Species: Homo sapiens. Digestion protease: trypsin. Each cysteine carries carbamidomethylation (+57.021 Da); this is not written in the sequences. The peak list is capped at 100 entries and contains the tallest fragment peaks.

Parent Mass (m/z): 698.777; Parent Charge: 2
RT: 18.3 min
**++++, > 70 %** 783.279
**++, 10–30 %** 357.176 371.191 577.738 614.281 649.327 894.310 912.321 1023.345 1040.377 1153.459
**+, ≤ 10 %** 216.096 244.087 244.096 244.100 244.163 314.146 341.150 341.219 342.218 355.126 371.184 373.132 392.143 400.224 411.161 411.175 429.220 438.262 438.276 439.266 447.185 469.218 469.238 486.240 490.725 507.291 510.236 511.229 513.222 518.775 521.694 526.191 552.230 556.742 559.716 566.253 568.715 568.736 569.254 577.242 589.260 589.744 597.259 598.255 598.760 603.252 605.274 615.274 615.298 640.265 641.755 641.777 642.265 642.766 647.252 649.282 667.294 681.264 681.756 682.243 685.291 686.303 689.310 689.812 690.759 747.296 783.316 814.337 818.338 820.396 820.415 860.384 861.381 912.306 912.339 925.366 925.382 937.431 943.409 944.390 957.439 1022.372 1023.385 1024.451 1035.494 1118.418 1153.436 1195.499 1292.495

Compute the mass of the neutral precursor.
The expression (m/z − 1.00728) × 2 evaluates to 1395.539 Da.

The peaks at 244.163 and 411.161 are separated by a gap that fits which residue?
The gap amounts to 166.998; the matching residue is serine (S) with phosphorylation at residue mass 166.998.

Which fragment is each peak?
mz,ion
244.163,y2 +PK
411.161,y3 +S[Phospho]
526.191,y4 +D
783.279,y6 +PC
392.143,y6++
912.321,y7 +E
1040.377,y8 +Q
1153.459,y9 +L
577.242,y9++
641.755,y10++ +E
244.096,b2 +NE
357.176,b3 +L
614.281,b5 +QE
685.291,y6-H3PO4
814.337,y7-H3PO4
894.310,y7-H2O
1022.372,y8-H2O
1023.345,y8-NH3
568.715,y9-NH3++
597.259,b5-NH3
216.096,a2
371.191,ELQ internal

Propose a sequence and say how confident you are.
NELQEPCDS[Phospho]PK
Confidence in the match: 99%
Not ruled out: none found

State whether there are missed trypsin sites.
No site was missed.

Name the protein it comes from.
Pre-mRNA cleavage complex 2 protein Pcf11 (PCF11, O94913), residues 1512 to 1522.

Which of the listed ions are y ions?
y2, y3, y4, y6, y7, y8, y9 and y10.

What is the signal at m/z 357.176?
Ion: b3. m/z: 357.176. Corresponds to the first 3 residues (NEL), charge 1+.